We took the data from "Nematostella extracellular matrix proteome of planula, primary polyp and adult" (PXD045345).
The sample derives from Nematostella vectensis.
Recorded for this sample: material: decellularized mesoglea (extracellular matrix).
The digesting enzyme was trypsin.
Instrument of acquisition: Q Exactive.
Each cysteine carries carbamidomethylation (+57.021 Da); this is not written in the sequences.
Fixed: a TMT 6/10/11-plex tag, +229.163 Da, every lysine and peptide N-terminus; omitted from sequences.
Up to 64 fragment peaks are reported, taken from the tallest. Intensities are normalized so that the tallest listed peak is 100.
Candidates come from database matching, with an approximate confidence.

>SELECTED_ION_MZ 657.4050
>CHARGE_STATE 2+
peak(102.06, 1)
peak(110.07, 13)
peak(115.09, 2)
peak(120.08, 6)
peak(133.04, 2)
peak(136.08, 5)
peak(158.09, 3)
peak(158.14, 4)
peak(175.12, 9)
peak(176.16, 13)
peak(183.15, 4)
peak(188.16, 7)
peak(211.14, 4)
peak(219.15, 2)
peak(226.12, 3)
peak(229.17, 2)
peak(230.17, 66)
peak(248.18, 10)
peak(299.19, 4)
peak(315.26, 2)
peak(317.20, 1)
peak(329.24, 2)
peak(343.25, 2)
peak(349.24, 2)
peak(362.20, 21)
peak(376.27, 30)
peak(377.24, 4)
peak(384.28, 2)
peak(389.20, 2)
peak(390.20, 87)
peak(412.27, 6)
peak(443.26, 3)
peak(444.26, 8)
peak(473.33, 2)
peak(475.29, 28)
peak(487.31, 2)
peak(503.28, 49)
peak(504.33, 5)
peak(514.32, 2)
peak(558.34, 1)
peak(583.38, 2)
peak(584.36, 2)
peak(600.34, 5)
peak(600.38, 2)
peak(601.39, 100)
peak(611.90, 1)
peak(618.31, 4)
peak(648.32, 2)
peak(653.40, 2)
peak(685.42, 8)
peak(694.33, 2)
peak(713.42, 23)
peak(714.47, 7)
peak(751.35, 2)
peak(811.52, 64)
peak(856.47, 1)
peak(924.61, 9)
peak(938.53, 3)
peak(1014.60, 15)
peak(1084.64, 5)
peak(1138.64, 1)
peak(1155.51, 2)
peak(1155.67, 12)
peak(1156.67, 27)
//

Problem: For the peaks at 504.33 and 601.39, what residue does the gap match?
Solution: The observed gap, 97.06, agrees with the residue mass of proline (P), 97.05.

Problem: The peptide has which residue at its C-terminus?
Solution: Lysine (K)

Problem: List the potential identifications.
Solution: CIPLPQK
Est. probability: 99%

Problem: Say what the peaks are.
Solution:
* 133.04 = imm. C(cam)
* 183.15 = int(IP-CO)
* 211.14 = int(IP)
* 226.12 = int(PQ)
* 230.17 = cleaved tag
* 362.20 = a1
* 376.27 = y1
* 390.20 = b1
* 475.29 = a2
* 487.31 = y2-NH3
* 503.28 = b2
* 504.33 = y2
* 583.38 = y3-H2O
* 584.36 = y3-NH3
* 600.34 = b3
* 601.39 = y3
* 685.42 = a4
* 713.42 = b4
* 714.47 = y4
* 811.52 = y5
* 924.61 = y6
* 938.53 = b6